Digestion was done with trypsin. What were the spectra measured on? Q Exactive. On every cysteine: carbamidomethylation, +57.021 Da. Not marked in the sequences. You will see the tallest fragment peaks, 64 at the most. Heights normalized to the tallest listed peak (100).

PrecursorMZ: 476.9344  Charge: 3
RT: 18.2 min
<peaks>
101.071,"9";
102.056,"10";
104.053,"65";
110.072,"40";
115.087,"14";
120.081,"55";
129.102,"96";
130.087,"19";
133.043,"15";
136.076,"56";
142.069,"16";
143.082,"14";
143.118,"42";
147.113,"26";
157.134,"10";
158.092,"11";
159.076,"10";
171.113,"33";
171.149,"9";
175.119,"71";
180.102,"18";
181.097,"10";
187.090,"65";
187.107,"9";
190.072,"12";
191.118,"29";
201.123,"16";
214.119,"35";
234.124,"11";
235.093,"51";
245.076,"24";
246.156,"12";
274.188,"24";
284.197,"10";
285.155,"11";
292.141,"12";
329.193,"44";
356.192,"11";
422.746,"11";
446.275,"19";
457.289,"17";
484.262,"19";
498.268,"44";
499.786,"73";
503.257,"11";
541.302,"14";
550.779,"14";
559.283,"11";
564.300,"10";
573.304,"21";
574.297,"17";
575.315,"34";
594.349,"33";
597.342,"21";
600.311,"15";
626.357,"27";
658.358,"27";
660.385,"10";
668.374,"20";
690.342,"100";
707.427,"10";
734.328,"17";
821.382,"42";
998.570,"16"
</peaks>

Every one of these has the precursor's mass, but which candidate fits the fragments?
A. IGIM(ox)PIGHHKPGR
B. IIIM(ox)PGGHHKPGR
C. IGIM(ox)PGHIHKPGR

C (IGIM(ox)PGHIHKPGR). Ion matches (b and y): 10 for A, 5 for B and 12 for C.

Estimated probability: 0.99
Fragment annotation: Imm-M = 104.053 | Imm-H = 110.072 | a2 = 143.118 | y1-NH3 = 158.092 | b2 = 171.113 | y1 = 175.119 | b3 = 284.197 | int PGH = 292.141 | y3 = 329.193 | y7²⁺ = 422.746 | y4 = 457.289 | y9²⁺ = 499.786 | y10-CH4SO²⁺ = 541.302 | y10²⁺ = 573.304 | y5 = 594.349 | y12-CH4SO²⁺ = 626.357 | y12²⁺ = 658.358 | y6 = 707.427 | y9 = 998.570